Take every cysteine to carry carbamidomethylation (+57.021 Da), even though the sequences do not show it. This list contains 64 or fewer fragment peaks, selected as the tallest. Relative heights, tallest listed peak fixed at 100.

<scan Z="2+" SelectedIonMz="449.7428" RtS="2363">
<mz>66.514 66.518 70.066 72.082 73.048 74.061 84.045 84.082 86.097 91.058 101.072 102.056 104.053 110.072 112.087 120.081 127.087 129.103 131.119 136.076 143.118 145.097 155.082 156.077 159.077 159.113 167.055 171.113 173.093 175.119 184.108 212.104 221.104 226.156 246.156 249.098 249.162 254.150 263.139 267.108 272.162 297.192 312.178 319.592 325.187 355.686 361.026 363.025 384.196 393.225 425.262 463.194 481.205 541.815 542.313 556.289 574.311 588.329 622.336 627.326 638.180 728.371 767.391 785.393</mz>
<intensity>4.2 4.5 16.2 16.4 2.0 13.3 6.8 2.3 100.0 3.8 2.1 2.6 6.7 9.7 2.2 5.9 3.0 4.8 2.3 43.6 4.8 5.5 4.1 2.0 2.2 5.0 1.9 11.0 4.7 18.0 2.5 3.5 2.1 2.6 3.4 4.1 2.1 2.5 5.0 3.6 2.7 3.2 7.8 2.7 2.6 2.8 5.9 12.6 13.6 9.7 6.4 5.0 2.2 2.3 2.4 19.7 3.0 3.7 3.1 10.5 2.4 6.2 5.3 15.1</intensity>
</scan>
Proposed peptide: LGTAYFAR 0.99
Modified residues: none; Calculated mass: 897.4709 Da; Matched intensity: 63%; Cleavages seen: 7 of 7; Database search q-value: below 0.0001; Measured neutral mass: 897.471 Da
Assignments: 175.119 y1+, 246.156 y2+, 393.225 y3+, 556.289 y4+, 627.326 y5+, 728.371 y6+, 785.393 y7+, 171.113 b2+, 272.162 b3+, 355.686 y6-H2O++, 767.391 y7-H2O+, 384.196 y7-H2O++, 254.150 b3-H2O+, 325.187 b4-H2O+, 143.118 a2+, 145.097 internal TA-CO, 155.082 internal TA-H2O, 159.077 internal GT, 173.093 internal TA, 74.061 imm(T), 86.097 imm(L/I), 112.087 imm(R-NH3), 120.081 imm(F), 136.076 imm(Y)

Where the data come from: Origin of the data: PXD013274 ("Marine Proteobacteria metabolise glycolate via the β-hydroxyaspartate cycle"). This one is from Paracoccus denitrificans PD1222. Mid-exponential cells in minimal medium with succinate or glycolate; SDS lysis with heat and sonication, TCEP reduction, iodoacetamide alkylation, SP3 cleanup, trypsin digestion, C18 desalting; LC-MS/MS on Q Exactive. The enzyme used for digestion was trypsin. MS instrument: Q Exactive.